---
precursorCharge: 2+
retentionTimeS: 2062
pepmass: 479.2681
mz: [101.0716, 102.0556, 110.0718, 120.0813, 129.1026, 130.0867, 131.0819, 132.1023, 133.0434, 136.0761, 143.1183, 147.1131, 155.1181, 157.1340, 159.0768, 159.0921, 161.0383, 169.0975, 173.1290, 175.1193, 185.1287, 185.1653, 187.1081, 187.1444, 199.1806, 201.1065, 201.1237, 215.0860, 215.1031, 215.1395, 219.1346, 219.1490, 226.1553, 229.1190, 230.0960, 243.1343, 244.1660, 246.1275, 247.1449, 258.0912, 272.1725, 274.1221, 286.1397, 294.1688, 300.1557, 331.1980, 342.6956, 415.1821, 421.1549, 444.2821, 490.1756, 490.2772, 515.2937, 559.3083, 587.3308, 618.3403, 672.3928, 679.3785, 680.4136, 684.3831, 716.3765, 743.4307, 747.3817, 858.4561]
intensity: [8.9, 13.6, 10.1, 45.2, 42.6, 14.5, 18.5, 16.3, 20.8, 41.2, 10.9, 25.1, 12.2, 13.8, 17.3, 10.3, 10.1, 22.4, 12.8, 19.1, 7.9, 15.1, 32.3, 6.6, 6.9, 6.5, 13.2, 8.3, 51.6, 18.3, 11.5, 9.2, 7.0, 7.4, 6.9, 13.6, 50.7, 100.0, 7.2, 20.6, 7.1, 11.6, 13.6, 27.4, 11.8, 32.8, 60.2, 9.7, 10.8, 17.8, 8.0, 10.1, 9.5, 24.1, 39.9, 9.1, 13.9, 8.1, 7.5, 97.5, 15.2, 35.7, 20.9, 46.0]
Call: VDALDISPK
Match probability: 99%
Bond coverage: 8 of 8; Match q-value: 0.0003; Protein match: Methyltransferase-like protein 27 (LOC116301139, A0A6P8IHB2); Protein positions: 91-99; Specificity: one end was not made by the enzyme; Order taken from the database: none
Peak labels: 129.1026 y1-H2O | 130.0867 y1-NH3 | 147.1131 y1 | 187.1081 a2 | 215.1031 b2 | 226.1553 y2-H2O | 244.1660 y2 | 286.1397 b3 | 300.1557 int. DAL | 331.1980 y3 | 415.1821 int. DALD | 444.2821 y4 | 559.3083 y5 | 672.3928 y6 | 743.4307 y7 | 858.4561 y8

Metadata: Species sampled: Actinia fragacea. The sample: extract: SDT buffer protein extract, trypsin digest. Proteins were digested with trypsin. Acquisition: HCD on Q Exactive HF.